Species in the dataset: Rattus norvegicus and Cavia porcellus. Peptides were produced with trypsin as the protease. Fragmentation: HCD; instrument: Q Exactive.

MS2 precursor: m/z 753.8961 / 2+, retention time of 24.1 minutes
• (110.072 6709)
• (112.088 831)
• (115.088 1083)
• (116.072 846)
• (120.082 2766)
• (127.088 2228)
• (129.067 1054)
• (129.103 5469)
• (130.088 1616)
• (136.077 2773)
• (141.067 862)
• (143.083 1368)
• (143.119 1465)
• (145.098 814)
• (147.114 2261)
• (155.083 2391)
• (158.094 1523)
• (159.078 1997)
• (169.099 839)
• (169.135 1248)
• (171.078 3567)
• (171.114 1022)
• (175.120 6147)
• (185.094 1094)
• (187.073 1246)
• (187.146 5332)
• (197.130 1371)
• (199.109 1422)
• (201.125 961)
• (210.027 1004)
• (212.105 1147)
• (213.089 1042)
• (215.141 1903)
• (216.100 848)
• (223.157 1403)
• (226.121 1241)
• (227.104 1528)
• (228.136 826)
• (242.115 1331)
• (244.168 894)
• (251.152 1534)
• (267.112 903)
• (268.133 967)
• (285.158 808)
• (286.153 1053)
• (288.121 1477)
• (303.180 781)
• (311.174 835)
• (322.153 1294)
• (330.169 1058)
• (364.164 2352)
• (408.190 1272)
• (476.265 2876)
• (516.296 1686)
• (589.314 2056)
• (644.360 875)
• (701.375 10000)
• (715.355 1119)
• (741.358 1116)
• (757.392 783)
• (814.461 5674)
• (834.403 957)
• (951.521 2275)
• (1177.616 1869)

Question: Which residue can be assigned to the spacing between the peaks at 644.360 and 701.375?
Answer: The separation is 57.015, consistent with glycine (G) at residue mass 57.021.

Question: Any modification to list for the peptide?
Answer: No, none.

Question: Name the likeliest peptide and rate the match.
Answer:
1) TLDPEHLGQGGVQR (confident, 99%)

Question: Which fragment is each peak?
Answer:
175.120  y1
303.180  y2
516.296  y5
644.360  y6
701.375  y7
814.461  y8
951.521  y9
476.265  y9++
1177.616  y11
589.314  y11++
215.141  b2
330.169  b3
158.094  y1-NH3
286.153  y2-NH3
197.130  b2-H2O
187.146  a2
143.119  internal-LG-CO
171.114  internal-LG
185.094  internal-DP-CO
199.109  internal-PE-CO
213.089  internal-DP
223.157  internal-HL-CO
227.104  internal-PE
228.136  internal-VQ
251.152  internal-HL
267.112  internal-EH
285.158  internal-GVQ
364.164  internal-PEH
110.072  H immonium
112.088  R-NH3 immonium

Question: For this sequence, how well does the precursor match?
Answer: The theoretical m/z is 753.8866, which gives an error of +12.6 ppm.

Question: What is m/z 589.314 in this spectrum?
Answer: The peak at m/z 589.314 is the ion y11++, which here means the last 11 residues (PEHLGQGGVQR), charge 2+.